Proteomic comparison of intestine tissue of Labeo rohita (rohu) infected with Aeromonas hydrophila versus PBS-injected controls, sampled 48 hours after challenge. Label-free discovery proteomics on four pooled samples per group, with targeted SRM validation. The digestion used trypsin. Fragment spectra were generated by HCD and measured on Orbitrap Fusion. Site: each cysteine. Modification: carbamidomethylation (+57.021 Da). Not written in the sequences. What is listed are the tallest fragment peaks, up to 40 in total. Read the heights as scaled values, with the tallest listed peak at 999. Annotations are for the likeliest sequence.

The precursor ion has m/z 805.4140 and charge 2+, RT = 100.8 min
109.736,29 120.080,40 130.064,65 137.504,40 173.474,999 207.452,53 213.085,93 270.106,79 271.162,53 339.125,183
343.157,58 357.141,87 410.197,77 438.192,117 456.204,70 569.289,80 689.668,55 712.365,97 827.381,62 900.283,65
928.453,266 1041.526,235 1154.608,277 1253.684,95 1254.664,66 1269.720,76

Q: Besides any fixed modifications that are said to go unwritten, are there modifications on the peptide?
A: None.

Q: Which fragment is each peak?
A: 712.37 y6, 928.45 y8 +TD, 1041.53 y9 +I, 1154.61 y10 +L, 1253.68 y11 +V, 213.09 b2 +DP, 270.11 b3 +G, 357.14 b4 +S, 456.20 b5 +V, 569.29 b6 +L, 339.13 b4-H2O, 438.19 b5-H2O, 120.08 F immonium

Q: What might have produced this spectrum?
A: DPGSVLITDFFGSVR
Estimated confidence: 99%